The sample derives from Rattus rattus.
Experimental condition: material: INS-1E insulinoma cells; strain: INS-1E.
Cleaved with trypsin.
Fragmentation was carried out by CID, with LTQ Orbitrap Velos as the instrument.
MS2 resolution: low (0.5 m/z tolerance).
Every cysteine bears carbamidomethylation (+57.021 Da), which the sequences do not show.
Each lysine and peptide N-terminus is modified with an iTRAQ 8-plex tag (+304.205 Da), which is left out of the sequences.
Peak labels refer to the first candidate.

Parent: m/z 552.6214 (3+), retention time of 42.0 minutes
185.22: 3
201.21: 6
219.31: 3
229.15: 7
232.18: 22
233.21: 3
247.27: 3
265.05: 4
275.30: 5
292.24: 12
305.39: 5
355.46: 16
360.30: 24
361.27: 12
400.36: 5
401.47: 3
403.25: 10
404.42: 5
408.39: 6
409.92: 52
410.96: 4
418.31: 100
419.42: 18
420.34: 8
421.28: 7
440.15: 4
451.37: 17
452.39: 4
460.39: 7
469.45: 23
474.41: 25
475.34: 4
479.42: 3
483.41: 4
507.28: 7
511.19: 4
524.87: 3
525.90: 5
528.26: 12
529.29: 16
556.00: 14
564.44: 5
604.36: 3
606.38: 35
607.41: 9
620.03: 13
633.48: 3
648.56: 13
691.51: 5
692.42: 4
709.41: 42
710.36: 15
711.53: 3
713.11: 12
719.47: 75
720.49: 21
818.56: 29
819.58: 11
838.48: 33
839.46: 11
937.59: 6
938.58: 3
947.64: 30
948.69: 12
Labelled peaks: 418.31 [y4]; 719.47 [b4]; 409.92 [b5^2]; 709.41 [y6]; 606.38 [b3]; 838.48 [y7]; 947.64 [b6]; 818.56 [b5]; 474.41 [b6^2]; 360.30 [b4^2]; 469.45 [y8^2]; 232.18 [y2]; 720.49 [b4 iso1]; 419.42 [y4 iso1]; 529.29 [y5-17]; 355.46 [y6^2]; 710.36 [y6 iso1]; 556.00 [b7^2]; 620.03 [b8^2]; 648.56 [b9^2]; 713.11 [b10^2]; 361.27 [y3]; 948.69 [b6 iso1]; 528.26 [y5-18]; 839.46 [y7 iso1]; 819.58 [b5 iso1]; 607.41 [b3 iso1]; 507.28 [b2]; 937.59 [y8]; 525.90 [y9^2]; 400.36 [y4-18]; 479.42 [a2]; 938.58 [y8 iso1]
Top hit: SDVLVEYQGEGR (firm, 99%)
Mods: only the fixed ones; Mass error: -2.7 ppm; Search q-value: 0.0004